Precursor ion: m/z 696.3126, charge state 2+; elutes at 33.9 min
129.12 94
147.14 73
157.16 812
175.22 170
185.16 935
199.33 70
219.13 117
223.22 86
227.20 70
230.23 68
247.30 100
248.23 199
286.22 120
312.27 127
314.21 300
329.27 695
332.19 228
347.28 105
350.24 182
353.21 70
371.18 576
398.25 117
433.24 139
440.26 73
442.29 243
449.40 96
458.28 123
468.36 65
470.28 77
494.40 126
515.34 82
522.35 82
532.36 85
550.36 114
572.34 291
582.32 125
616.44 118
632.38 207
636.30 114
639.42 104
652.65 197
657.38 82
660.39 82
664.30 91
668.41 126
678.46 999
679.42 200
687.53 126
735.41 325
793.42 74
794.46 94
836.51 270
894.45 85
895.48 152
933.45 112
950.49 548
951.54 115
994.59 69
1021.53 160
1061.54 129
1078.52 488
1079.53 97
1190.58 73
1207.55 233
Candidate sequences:
* (+26.02)-SAEGANTYNEPGR | probable
Mass error: -0.5 ppm
Explained intensity: 59%
Bond coverage: 10 of 12
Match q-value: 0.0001
Observed mass: 1390.611 Da
Fragment matches: 185.16 = b2, 157.16 = a2, 329.27 = y3, 371.18 = b4, 950.49 = y8, 1078.52 = y10, 735.41 = y6, 314.21 = b3, 572.34 = y5, 836.51 = y7, 442.29 = b5, 1207.55 = y11, 175.22 = y1, 1021.53 = y9, 1061.54 = y10-NH3, 312.27 = y3-NH3, 687.53 = precursor-H2O++, 458.28 = y4, 286.22 = a3, 951.54 = y8 isotope, 933.45 = y8-NH3, 639.42 = b7-H2O, 1079.53 = y10 isotope, 657.38 = b7, 1190.58 = y11-NH3, 440.26 = y4-H2O, 353.21 = b4-H2O

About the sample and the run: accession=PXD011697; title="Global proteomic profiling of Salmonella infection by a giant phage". Cleavage enzyme: trypsin. Instrument: Orbitrap Fusion Lumos. Fragment masses are of low resolution, good to about 0.5 m/z.